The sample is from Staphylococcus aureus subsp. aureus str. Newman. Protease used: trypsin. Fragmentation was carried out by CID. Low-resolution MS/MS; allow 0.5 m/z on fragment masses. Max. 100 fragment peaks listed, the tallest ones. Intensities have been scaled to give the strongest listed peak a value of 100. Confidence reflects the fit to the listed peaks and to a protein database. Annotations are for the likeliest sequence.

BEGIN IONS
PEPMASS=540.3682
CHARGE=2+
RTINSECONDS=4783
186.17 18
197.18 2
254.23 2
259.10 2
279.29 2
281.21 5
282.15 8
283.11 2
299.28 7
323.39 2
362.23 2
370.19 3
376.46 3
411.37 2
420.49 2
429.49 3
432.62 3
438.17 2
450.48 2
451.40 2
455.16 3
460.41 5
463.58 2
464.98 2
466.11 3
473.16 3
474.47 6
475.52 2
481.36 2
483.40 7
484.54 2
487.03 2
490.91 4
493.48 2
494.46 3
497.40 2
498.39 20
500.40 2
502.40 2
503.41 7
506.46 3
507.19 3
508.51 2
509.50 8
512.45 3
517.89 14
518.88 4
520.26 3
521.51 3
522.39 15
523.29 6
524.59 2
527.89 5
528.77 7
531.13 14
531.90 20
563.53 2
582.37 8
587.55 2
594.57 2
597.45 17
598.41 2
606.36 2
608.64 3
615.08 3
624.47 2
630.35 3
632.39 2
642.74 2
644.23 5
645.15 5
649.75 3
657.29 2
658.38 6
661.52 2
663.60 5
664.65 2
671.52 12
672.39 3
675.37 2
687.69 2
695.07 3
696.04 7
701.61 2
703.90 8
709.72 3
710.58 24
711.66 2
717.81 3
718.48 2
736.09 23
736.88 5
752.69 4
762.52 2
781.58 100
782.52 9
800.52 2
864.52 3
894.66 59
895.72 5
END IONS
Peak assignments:
y4	498.39
y5 +V	597.45
y6 +I	710.58
y7 +A	781.58
y8 +L	894.66
b2 +K[Carbamidomethyl]L	299.28
b4 +AI	483.40
b5 +V	582.37
b2-18	281.21
b2-17	282.15
b6-18	661.52
b4+i	484.54
y5+i	598.41
y6+i	711.66
y7+i	782.52
y8+i	895.72
Top hit: K[Carbamidomethyl]LAIVPILR
Probability correct: 65%
Next best: [Carbamidomethyl]-KLAIVPILR, 25%
Protein match: Uracil phosphoribosyltransferase (upp, A6QIV6); Residues: 71-79